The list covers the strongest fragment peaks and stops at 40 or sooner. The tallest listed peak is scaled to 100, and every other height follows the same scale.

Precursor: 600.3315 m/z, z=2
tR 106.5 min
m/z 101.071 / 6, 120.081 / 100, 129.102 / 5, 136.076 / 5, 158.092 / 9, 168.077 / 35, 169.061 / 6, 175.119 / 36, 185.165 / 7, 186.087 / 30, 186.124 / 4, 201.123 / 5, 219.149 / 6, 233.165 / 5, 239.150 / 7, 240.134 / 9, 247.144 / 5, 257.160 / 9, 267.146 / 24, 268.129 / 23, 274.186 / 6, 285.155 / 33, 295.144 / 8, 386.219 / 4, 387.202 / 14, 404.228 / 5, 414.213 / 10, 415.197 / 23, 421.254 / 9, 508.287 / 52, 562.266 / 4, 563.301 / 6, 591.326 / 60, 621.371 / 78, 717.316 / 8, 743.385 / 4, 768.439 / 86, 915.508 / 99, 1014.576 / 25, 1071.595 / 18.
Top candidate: QGVFFLSFVR, high
PTMs: none
Formula: C59H86N14O13
Monoisotopic mass: 1198.6499 Da
Precursor error: -1.2 ppm
Matched intensity: 91%
Order not fixed by the main ion series: none
Identified fragments: y1 175.12; y2 274.19; y3 421.25; y4 508.29; y5 621.37; y6 768.44; y7 915.51; y8 1014.58; y9 1071.60; b2 186.09; b3 285.16; y3-NH3 404.23; b2-H2O 168.08; b2-NH3 169.06; b3-H2O 267.15; b3-NH3 268.13; b4-H2O 414.21; b4-NH3 415.20; b5-NH3 562.27; a1 101.07; a2 158.09; a3 257.16; precursor-H2O^2 591.33; int. LS 201.12; int. VF-CO 219.15; int. VF 247.14; int. FF 295.14; imm. F 120.08

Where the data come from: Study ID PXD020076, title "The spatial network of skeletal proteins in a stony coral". The material is from Stylophora pistillata. Recorded for this sample: material: skeleton (cleaned skeletal powder); treatment: BS3 cross-linking; extract: EDTA-insoluble skeletal organic matrix. The sample was digested using trypsin. The spectra were recorded on Q Exactive HF.